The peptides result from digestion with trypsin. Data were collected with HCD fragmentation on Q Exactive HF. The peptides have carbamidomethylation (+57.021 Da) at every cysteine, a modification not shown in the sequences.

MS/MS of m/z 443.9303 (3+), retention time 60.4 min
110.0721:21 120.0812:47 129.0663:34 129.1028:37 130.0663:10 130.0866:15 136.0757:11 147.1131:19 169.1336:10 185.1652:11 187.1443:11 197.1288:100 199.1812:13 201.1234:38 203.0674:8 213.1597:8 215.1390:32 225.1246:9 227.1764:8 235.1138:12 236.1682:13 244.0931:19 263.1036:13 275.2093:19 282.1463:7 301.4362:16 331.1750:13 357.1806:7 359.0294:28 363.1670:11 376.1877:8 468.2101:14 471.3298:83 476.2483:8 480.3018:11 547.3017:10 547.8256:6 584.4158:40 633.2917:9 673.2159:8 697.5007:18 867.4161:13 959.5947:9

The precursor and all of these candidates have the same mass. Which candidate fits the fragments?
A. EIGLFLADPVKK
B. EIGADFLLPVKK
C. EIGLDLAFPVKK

Answer: B
Matched fragment ions of the b and y series: 4 for A, 9 for B and 4 for C.

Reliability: 99%
Peak annotations:
m/z 147.1131: y1+
m/z 275.2093: y2+
m/z 471.3298: y4+
m/z 236.1682: y4++
m/z 584.4158: y5+
m/z 697.5007: y6+
m/z 959.5947: y8+
m/z 480.3018: y8++
m/z 633.2917: b6+
m/z 129.1028: y1-H2O+
m/z 130.0866: y1-NH3+
m/z 225.1246: b2-H2O+
m/z 282.1463: b3-H2O+
m/z 468.2101: b5-H2O+
m/z 215.1390: a2+
m/z 129.0663: int(GA)
m/z 169.1336: int(PV-CO)
m/z 197.1288: int(PV)
m/z 199.1812: int(LL-CO)
m/z 227.1764: int(LL)
m/z 244.0931: int(GAD)
m/z 263.1036: int(DF)
m/z 357.1806: int(IGAD)
m/z 376.1877: int(DFL)
m/z 120.0812: Imm-F